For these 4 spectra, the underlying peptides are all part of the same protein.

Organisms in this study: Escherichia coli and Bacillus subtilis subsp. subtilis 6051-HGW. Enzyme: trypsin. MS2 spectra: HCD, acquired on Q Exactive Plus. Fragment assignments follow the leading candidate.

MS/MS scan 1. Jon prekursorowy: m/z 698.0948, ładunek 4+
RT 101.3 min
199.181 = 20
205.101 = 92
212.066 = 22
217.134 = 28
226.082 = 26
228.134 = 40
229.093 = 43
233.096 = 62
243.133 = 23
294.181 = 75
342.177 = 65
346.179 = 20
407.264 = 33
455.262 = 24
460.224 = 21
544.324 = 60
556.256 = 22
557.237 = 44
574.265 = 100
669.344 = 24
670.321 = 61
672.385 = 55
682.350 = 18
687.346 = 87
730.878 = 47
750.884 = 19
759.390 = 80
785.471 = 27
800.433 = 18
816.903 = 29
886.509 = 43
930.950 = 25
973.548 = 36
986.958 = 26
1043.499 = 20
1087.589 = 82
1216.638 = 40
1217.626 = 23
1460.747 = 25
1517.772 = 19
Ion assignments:
- y(2), 294.181
- y(3), 407.264
- y(4), 544.324
- y(5), 672.385
- y(6), 785.471
- y(7), 886.509
- y(8), 973.548
- y(9), 1087.589
- y(10), 1216.638
- y(11)++, 682.350
- y(12), 1460.747
- y(12)++, 730.878
- y(13), 1517.772
- y(13)++, 759.390
- y(14)++, 816.903
- y(16)++, 930.950
- b(2), 233.096
- b(3), 346.179
- b(4), 460.224
- b(5), 574.265
- b(6), 687.346
- b(7), 800.433
- b(9), 1043.499
- y(13)-NH3++, 750.884
- y(17)-NH3++, 986.958
- b(5)-H2O, 556.256
- b(5)-NH3, 557.237
- b(6)-H2O, 669.344
- b(6)-NH3, 670.321
- a(2), 205.101
- LN internal, 228.134
- NN internal, 229.093
- IE internal, 243.133
- LNN internal, 342.177
- LNNI internal, 455.262
Proposed peptide: TMLNNIIENNDGPFENSTIQHIFK - 99%

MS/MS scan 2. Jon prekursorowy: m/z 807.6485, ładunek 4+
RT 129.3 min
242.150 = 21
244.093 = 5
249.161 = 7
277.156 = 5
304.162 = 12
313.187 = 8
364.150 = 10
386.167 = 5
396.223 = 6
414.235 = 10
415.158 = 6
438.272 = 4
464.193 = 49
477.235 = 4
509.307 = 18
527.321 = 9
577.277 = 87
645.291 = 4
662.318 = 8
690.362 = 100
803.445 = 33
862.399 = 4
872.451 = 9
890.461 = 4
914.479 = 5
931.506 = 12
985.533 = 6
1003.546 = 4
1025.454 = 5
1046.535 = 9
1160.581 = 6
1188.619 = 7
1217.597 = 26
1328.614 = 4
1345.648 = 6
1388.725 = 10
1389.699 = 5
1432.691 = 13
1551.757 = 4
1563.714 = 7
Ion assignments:
- y(2), 304.162
- y(3), 464.193
- y(4), 577.277
- y(5), 690.362
- y(6), 803.445
- y(7), 931.506
- y(8), 1046.535
- y(9), 1160.581
- y(10), 1217.597
- y(11), 1345.648
- y(12), 1432.691
- y(13), 1563.714
- b(3), 242.150
- b(4), 313.187
- b(5), 414.235
- b(6), 527.321
- b(9), 890.461
- b(10), 1003.546
- b(12), 1188.619
- b(15), 1551.757
- y(7)-NH3, 914.479
- y(11)-NH3, 1328.614
- b(5)-H2O, 396.223
- b(6)-H2O, 509.307
- b(9)-H2O, 872.451
- b(10)-H2O, 985.533
- DQ internal, 244.093
- YI-CO internal, 249.161
- YI internal, 277.156
- SEF internal, 364.150
- NAAE internal, 386.167
- QGND internal, 415.158
- ISEF internal, 477.235
Proposed peptide: GLAATISEFINAAEYIMSQGNDQIILC[Carbamidomethyl]ER - 99%

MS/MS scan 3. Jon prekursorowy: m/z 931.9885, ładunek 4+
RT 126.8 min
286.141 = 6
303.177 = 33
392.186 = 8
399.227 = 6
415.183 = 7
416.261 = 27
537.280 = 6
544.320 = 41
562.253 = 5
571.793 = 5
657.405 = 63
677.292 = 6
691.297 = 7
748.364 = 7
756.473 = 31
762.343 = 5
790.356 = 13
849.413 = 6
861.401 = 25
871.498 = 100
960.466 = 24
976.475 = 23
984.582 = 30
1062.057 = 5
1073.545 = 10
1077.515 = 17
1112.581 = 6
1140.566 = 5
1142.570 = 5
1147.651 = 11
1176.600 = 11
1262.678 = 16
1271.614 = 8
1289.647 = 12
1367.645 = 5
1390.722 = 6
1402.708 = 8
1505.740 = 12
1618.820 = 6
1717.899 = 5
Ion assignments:
- y(3), 303.177
- y(4), 416.261
- y(5), 544.320
- y(6), 657.405
- y(7), 756.473
- y(8), 871.498
- y(9), 984.582
- y(10), 1147.651
- y(11), 1262.678
- y(19)++, 1062.057
- y(20)++, 1112.581
- b(3), 286.141
- b(4), 415.183
- b(5), 562.253
- b(7), 790.356
- b(8), 861.401
- b(9), 960.466
- b(10), 1073.545
- b(13), 1402.708
- b(11)-H2O, 1142.570
- b(12)-H2O, 1271.614
Proposed peptide: VADEFDLAVISEIVTPAHIEEALDYIDVIQIGAR - 99%

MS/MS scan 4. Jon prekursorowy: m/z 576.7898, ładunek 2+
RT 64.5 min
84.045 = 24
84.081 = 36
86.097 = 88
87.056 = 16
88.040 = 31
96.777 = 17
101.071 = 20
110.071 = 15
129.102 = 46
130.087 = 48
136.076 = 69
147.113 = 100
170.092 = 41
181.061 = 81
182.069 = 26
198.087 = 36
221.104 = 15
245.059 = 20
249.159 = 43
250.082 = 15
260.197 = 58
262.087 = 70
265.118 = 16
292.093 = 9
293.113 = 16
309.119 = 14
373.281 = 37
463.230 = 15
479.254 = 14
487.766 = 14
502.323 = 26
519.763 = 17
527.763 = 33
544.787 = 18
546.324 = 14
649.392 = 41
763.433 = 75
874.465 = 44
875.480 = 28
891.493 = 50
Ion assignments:
- y(1), 147.113
- y(2), 260.197
- y(3), 373.281
- y(4), 502.323
- y(5), 649.392
- y(6), 763.433
- y(7), 891.493
- y(8)++, 519.763
- b(2), 262.087
- y(1)-H2O, 129.102
- y(1)-NH3, 130.087
- y(7)-NH3, 874.465
- y(8)-CH4SO++, 487.766
- b(2)-CH4SO, 198.087
- b(2)-NH3, 245.059
- a(1), 87.056
- parent-CH4SO++, 544.787
- E-H2O immonium, 84.045
- K-NH3 immonium, 84.081
- L/I immonium, 86.097
- Q immonium, 101.071
Proposed peptide: NM[Oxidation]QNFELLK - 99%

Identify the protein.
Protein AroA(G) (aroA, P39912, Bacillus subtilis).

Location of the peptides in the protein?
TMLNNIIENNDGPFENSTIQHIFK (53-76), VADEFDLAVISEIVTPAHIEEALDYIDVIQIGAR (177-210), NMQNFELLK (211-219), GLAATISEFINAAEYIMSQGNDQIILCER (233-261).

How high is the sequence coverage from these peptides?
27% of the protein: 96 of 358 residues.